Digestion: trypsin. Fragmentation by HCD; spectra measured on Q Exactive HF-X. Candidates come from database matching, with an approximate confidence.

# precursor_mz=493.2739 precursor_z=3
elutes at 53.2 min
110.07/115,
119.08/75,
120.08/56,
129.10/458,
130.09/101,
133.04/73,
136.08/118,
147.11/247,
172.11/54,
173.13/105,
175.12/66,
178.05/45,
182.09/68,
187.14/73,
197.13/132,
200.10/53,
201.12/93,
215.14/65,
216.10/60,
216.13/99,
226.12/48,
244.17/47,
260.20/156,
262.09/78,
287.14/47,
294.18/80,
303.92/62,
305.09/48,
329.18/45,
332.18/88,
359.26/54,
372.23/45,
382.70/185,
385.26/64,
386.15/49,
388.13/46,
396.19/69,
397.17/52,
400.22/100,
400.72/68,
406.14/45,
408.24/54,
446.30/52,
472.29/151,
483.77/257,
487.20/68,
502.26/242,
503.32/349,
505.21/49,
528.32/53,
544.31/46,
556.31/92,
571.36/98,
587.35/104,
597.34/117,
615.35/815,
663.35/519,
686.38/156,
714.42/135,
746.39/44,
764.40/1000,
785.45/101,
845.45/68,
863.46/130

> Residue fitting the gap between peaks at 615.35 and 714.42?
Difference 99.07, in line with valine (V) (residue mass 99.07).

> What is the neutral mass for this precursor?
1476.800 Da, i.e. (m/z − 1.00728) × 3.

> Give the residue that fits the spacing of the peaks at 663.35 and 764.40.
Between the peaks lies a gap of 101.05, matching threonine (T), for which the residue mass is 101.05.

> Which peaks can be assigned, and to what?
764.40 y7 | 615.35 b7 | 663.35 y6 | 129.10 y1-H2O | 503.32 y5 | 147.11 y1 | 502.26 b6 | 382.70 y7²⁺ | 260.20 y2 | 714.42 b8 | 863.46 y8 | 597.34 b7-H2O | 173.13 int VT-CO | 587.35 a7 | 130.09 y1-NH3 | 216.13 b2 | 201.12 int VT | 332.18 y6²⁺ | 262.09 int TC(cam) | 133.04 Imm-C(cam) | 845.45 y8-H2O | 215.14 y4-NH3²⁺ | 216.10 int SAG | 408.24 b9²⁺ | 359.26 y3 | 446.30 y4 | 305.09 int C(cam)GS | 287.14 int ASAG | 406.14 int TC(cam)GS | 329.18 int SAGL | 746.39 y7-H2O

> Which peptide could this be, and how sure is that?
SKASAGLVTC(cam)GSVLK
Certainty: 99%

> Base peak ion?
The ion y7 accounts for m/z 764.40: the last 7 residues (TCGSVLK), charge 1+.

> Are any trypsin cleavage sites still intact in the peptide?
Yes, 1: after K2.